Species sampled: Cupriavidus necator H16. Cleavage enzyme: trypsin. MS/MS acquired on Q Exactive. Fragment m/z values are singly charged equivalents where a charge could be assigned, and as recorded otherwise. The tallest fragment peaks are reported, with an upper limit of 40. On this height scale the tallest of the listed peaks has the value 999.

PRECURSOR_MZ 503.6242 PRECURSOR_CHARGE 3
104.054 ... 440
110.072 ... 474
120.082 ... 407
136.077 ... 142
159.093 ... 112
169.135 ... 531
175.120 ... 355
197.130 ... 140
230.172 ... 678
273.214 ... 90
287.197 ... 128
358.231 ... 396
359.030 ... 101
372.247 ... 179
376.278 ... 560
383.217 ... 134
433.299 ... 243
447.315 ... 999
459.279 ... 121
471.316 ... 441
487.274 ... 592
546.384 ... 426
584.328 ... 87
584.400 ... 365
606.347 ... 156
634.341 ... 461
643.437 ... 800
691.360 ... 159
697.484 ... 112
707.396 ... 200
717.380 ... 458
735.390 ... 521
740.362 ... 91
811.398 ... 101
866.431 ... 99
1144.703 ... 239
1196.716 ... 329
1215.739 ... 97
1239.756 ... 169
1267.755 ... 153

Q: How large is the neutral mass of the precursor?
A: 1507.851 Da = 3 × (m/z − 1.00728).

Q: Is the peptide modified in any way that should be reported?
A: The answer is yes: a TMT 6/10/11-plex tag on the N-terminus and a TMT 6/10/11-plex tag on K10.

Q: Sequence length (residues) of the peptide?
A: Residues: 10.

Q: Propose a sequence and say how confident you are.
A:
  (tmt)-GAEFTMPVAK(tmt), 99%

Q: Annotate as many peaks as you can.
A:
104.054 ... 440 immonium M
110.072 ... 474 ?
120.082 ... 407 immonium F
136.077 ... 142 ?
159.093 ... 112 ?
169.135 ... 531 int(PV-CO)
175.120 ... 355 ?
197.130 ... 140 int(PV)
230.172 ... 678 intact tag
273.214 ... 90 ?
287.197 ... 128 ?
358.231 ... 396 b2
359.030 ... 101 ?
372.247 ... 179 ?
376.278 ... 560 y1
383.217 ... 134 ?
433.299 ... 243 ?
447.315 ... 999 y2
459.279 ... 121 a3
471.316 ... 441 ?
487.274 ... 592 b3
546.384 ... 426 y3
584.328 ... 87 ?
584.400 ... 365 ?
606.347 ... 156 a4
634.341 ... 461 b4
643.437 ... 800 y4
691.360 ... 159 ?
697.484 ... 112 ?
707.396 ... 200 a5
717.380 ... 458 b5-H2O
735.390 ... 521 b5
740.362 ... 91 ?
811.398 ... 101 ?
866.431 ... 99 b6
1144.703 ... 239 ?
1196.716 ... 329 ?
1215.739 ... 97 ?
1239.756 ... 169 ?
1267.755 ... 153 ?

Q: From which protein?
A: methylmalonate-semialdehyde dehydrogenase (CoA acylating) (mmsA2, Q0K5K0), residues 499 to 508; it is shared, with other genes numbering 1.